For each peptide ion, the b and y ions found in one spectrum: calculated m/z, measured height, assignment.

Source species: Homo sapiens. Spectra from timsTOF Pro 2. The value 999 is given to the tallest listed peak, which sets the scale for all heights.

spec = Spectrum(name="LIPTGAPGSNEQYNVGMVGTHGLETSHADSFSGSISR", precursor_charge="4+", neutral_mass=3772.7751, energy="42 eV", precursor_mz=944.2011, productMz=[513.7462,553.3344,606.3206,825.8895,840.4210,894.4190,944.9428,955.4479,973.4536,1088.5081,1117.0188,1166.5530], height=[430,278,304,576,384,661,992,688,490,602,999,404], annotation=["y10^2","b6","y6","y16^2","y8","y17^2","y18^2","y9","y19^2","y21^2","y22^2","y23^2"])

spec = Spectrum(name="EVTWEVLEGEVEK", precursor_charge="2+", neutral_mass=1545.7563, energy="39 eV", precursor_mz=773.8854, productMz=[229.1183,276.1554,330.1660,375.2238,504.2664,516.2453,561.2878,645.2878,690.3304,744.3563,803.4146,857.4404,902.4829,1031.5255,1043.5044,1172.5470,1217.6049,1318.6525], height=[225,208,212,134,238,150,358,236,115,171,999,137,618,464,163,249,327,102], annotation=["b2","y2","b3","y3","y4","b4","y5","b5","y6","b6","y7","b7","y8","y9","b9","b10","y10","y11"])

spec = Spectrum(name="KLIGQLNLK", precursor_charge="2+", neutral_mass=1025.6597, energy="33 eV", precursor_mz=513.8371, productMz=[260.1969,355.2704,374.2398,487.3239,540.3504,653.4344,672.4039,767.4774,785.4880,880.5615,898.5720], height=[474,354,548,410,51,382,999,368,451,216,465], annotation=["y2","b3","y3","y4","b5","b6","y6","b7","y7","b8","y8"])

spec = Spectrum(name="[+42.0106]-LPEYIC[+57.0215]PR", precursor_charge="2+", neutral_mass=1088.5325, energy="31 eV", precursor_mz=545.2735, productMz=[272.1717,545.2606,545.2864,708.3497,818.3753,934.4451], height=[564,673,598,380,999,455], annotation=["y2","b4","y4","y5","b6","y7"])